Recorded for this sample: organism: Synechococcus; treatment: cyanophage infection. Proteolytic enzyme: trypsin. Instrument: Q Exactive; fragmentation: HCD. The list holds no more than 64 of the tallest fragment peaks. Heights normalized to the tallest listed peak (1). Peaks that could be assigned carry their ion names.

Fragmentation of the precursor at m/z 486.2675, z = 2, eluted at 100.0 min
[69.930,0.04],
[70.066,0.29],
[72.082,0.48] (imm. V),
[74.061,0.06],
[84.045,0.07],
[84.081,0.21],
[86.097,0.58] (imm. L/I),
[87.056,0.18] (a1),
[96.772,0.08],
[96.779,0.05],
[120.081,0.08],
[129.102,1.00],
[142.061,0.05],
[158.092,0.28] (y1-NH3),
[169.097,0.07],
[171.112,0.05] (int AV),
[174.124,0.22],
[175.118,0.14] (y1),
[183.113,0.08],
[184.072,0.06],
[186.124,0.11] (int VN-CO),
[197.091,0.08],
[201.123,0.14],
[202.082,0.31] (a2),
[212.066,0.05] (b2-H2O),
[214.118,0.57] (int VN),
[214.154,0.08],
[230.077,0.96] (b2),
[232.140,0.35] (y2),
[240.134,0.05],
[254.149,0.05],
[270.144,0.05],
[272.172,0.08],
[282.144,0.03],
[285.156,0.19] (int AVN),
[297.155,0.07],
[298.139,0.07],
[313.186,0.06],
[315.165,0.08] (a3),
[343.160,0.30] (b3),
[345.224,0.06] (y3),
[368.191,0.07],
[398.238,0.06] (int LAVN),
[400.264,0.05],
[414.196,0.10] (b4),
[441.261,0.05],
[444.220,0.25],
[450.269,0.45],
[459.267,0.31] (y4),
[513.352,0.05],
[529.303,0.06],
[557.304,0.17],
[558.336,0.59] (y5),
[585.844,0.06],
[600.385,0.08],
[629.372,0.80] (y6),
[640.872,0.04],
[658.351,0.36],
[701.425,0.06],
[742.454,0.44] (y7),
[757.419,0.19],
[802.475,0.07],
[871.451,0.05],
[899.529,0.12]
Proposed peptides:
1) [+57.0215]-GDLAVNIGR: 70%
2) GD[+57.0215]LAVNIGR: 5%
These differ only in where the modification sits.
Neutral mass: 970.520 Da